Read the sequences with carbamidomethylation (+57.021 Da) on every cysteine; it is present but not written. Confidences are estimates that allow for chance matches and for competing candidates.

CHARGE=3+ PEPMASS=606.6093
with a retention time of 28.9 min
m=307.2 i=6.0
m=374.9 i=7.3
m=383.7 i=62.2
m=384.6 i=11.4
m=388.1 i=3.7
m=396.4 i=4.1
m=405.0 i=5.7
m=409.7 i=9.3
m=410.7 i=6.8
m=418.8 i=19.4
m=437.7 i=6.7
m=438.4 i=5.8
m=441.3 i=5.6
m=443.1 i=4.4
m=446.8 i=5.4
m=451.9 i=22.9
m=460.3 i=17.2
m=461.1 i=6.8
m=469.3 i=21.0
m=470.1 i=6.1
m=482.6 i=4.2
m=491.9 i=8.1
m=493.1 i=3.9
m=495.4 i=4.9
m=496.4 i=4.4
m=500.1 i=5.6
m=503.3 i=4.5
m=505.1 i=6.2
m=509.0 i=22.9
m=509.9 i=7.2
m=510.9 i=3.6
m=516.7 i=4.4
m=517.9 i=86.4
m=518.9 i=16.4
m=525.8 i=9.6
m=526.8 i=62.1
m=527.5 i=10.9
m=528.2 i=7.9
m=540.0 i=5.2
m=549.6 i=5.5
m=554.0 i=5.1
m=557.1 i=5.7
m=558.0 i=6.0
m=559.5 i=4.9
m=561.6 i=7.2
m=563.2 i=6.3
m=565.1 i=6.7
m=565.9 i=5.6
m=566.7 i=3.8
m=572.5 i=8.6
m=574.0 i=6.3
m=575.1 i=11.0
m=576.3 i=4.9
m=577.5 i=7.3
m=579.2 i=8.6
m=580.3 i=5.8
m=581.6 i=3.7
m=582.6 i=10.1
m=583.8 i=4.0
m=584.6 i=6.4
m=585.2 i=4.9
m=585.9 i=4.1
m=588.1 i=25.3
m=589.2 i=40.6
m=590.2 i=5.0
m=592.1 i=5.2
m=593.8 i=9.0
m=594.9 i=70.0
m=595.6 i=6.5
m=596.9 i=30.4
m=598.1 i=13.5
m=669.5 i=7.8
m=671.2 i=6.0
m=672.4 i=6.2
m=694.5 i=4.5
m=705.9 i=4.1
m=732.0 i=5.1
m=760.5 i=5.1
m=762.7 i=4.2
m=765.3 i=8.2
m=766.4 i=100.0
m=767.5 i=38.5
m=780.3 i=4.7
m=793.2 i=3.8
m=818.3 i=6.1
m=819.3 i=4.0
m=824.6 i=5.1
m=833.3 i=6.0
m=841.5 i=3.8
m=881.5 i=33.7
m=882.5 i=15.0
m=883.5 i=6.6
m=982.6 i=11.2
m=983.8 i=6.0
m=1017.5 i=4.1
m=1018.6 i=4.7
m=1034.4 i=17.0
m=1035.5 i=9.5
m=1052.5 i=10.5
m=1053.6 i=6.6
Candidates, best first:
1. EHHNGNFTDPSSVNEK(+6) [99%]
Modified residues: a heavy SILAC label on K16
Chemical formula: C69[13C]6H110N24O29
Precursor error: -0.6 ppm
Bond coverage: 7 of 15
Source protein: Vacuole membrane protein 1 (VMP1, Q96GC9)
Protein positions: 18-33
Measured neutral mass: 1816.806 Da
Order taken from the database: E1-F7, N14-K16
Interpreted peaks: 396.4 -> y3+, 418.8 -> b7++, 460.3 -> b8-H2O++, 469.3 -> b8++, 491.9 -> y9++, 495.4 -> y4+, 517.9 -> b9-H2O++ or y14+++, 526.8 -> b9++, 575.1 -> b5+ or b10++, 582.6 -> y5+, 669.5 -> y6+, 766.4 -> y7+, 767.5 -> y7+ isotope, 881.5 -> y8+, 882.5 -> y8+ isotope, 982.6 -> y9+, 983.8 -> y9+ isotope, 1034.4 -> b9-H2O+, 1035.5 -> b9-H2O+ isotope, 1052.5 -> b9+, 1053.6 -> b9+ isotope

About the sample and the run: Sample origin: Homo sapiens. Sample details: strain: SiHa; material: cell lysate streptavidin pull-down eluate; time: 24 h after transfection; extract: streptavidin affinity purification; silac mix: SBP-IFITM1 pull-down vs SBP-empty vector pull-down. Protease for the digest: trypsin. The instrument was LTQ Orbitrap Elite, and the fragmentation method was CID. Fragment tolerance: 0.5 m/z.